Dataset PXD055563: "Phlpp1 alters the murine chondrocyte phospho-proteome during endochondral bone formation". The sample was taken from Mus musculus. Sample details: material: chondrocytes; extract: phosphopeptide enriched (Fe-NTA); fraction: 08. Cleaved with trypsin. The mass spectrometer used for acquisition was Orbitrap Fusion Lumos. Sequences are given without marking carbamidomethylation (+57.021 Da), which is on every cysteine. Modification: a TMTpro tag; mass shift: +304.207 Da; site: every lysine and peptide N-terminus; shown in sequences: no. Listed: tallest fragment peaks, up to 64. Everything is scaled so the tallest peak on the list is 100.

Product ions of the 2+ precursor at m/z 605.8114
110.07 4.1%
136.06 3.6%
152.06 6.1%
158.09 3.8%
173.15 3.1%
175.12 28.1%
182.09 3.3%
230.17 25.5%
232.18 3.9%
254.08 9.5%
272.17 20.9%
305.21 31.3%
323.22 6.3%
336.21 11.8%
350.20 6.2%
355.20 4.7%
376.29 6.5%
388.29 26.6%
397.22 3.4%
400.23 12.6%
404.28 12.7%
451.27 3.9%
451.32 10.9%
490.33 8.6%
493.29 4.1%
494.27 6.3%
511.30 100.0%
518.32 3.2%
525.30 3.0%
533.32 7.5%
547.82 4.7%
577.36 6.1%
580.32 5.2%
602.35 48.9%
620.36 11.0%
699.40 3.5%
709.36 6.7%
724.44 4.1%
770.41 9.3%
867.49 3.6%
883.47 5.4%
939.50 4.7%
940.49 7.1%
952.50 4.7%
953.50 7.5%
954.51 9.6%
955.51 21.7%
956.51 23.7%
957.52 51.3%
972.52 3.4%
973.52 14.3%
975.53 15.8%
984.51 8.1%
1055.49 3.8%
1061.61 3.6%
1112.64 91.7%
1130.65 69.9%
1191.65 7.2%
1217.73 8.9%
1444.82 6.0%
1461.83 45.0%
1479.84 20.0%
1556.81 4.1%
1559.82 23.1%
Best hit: VES(+79.97)PPAAR - 99%
Mods: phosphorylation on S3
Theoretical neutral mass: 1209.6079 Da
Bonds covered: 4 of 7
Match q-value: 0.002
Source protein: E3 ubiquitin-protein ligase Praja-1 (Pja1, O55176)
Protein positions: 135-142
Protein's organism: Mus musculus
Precursor neutral mass: 1209.608 Da
Explained peaks:
y1 175.12
y5 511.30
b1 404.28
b2 533.32
y1-NH3 158.09
y4-NH3 397.22
y5-NH3 494.27
y6-H3PO4 580.32
y7-H3PO4 709.36
b3-H3PO4 602.35
b4-H3PO4 699.40
b6-H3PO4 867.49
a1 376.29
intact tag 305.21